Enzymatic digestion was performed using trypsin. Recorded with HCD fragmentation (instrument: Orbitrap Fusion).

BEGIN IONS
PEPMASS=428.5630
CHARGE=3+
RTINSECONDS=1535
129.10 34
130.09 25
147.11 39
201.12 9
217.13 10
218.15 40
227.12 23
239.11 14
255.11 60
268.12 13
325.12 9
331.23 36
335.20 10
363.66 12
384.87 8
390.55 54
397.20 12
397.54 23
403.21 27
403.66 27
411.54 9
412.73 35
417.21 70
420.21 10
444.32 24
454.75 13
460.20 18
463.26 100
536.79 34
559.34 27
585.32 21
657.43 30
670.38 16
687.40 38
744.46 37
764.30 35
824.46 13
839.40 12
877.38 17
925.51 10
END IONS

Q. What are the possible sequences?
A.
- NPFTHQDLLAK, probability 0.99

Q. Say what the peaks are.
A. y1-H2O (129.10); y1-NH3 (130.09); y1 (147.11); y2-NH3 (201.12); y2 (218.15); internal-TH (239.11); y3 (331.23); y6-H2O²⁺ (335.20); y10³⁺ (390.55); y7²⁺ (412.73); y4 (444.32); y8-NH3²⁺ (454.75); y8²⁺ (463.26); y9²⁺ (536.79); y5 (559.34); y10²⁺ (585.32); y6-NH3 (670.38); y6 (687.40); y7 (824.46); y8 (925.51)